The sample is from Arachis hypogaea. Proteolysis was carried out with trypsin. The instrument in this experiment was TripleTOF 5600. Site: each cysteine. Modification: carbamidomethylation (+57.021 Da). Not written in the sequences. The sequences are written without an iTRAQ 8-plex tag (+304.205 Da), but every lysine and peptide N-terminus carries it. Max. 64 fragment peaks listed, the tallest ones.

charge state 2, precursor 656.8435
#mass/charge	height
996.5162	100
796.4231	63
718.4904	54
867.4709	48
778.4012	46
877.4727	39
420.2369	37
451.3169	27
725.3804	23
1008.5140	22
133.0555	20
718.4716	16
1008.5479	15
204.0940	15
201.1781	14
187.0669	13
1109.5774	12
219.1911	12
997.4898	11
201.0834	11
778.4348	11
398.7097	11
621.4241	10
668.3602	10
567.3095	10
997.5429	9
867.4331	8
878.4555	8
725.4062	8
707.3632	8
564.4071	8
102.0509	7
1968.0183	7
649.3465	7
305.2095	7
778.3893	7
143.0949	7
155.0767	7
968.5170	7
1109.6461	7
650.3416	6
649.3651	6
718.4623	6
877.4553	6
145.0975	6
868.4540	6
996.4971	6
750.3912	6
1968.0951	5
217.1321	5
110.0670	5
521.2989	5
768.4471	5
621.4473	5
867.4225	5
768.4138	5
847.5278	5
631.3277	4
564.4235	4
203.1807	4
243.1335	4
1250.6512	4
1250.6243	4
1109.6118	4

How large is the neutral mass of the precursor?
The expression (m/z − 1.00728) × 2 evaluates to 1311.672 Da.

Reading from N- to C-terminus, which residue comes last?
N, asparagine.

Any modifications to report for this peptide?
The answer is no.

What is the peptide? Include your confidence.
DFTGAAELAN
Reliability: high, 99%

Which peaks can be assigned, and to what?
m/z 204.0940: y2
m/z 420.2369: b1
m/z 567.3095: b2
m/z 650.3416: b3-H2O
m/z 668.3602: b3
m/z 707.3632: b4-H2O
m/z 725.3804: b4
m/z 778.4012: b5-H2O
m/z 796.4231: b5
m/z 996.4971: b7
m/z 1109.5774: b8